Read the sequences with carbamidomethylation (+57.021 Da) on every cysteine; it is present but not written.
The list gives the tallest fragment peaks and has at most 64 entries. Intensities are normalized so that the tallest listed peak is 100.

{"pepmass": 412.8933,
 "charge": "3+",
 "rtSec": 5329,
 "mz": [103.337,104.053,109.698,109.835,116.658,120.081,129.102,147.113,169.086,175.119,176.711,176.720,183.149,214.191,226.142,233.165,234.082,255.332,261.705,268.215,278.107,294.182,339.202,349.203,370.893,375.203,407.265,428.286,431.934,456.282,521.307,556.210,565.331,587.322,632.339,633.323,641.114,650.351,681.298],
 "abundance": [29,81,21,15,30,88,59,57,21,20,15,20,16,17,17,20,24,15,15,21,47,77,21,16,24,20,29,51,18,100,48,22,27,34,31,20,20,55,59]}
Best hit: KLDVMENIFK (99%)
Mods: none; Matched intensity: 60%; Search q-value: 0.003; Source protein: Uncharacterized protein (AWC38_SpisGene21285, A0A2B4RBM7); Residues: 171-180; Species: Stylophora pistillata; Order not fixed by the main ion series: K1-V4
Fragment assignments:
147.113 y1 +K
294.182 y2 +F
407.265 y3 +I
521.307 y4 +N
650.351 y5 +E
456.282 b4
587.322 b5 +M
129.102 y1-18
632.339 y5-18
633.323 y5-17
339.202 b3-18
214.191 a2
428.286 a4
375.203 int(NIF)
104.053 imm(M)
120.081 imm(F)

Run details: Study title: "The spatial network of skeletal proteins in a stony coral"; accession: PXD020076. Species: Stylophora pistillata. Recorded for this sample: material: skeleton (cleaned skeletal powder); treatment: BS3 cross-linking; extract: EDTA-soluble skeletal organic matrix. The digesting enzyme was trypsin. Recorded on Q Exactive HF.